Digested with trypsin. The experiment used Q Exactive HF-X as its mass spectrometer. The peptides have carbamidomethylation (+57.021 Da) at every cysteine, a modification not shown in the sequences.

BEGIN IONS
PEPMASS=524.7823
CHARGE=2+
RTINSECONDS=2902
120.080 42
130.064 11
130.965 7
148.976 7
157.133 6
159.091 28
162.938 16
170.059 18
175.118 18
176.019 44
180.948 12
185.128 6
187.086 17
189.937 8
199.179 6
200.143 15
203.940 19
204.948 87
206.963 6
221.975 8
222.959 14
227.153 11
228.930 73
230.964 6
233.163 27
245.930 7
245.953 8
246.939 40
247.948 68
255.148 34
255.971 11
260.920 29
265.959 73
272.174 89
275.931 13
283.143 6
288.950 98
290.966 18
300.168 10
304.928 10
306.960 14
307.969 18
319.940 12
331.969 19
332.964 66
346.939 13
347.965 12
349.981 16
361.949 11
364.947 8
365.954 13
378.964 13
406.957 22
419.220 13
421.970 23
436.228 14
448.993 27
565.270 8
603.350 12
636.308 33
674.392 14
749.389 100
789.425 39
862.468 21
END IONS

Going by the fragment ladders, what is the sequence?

The precursor m/z of 524.7823 at charge 2+ translates to a neutral mass of 1047.550 Da.

The y ions, taken from the C-terminus, build up from water plus a proton (19.018):
y1 175.118: +156.100 = R
y3 436.228: +261.110 = possibly F + N
y4 565.270: +129.042 = E
y5 636.308: +71.038 = A
y6 749.389: +113.081 = L/I
y7 862.468: +113.079 = L/I
From: last y ion; to: whole peptide (MH+); difference: 186.09 = W

Reading, N- to C-terminus: WLLAE{261.110}R (unresolved stretches are given as masses). L = Leu or Ile.

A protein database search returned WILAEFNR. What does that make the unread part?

261.110 = FN (calculated 261.111)
The peptide's calculated mass is 1047.550 Da.

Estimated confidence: confident
Identified fragments:
175.118 y1
436.228 y3
565.270 y4
636.308 y5
749.389 y6
862.468 y7
300.168 b2
272.174 a2
120.080 imm(F)
159.091 imm(W)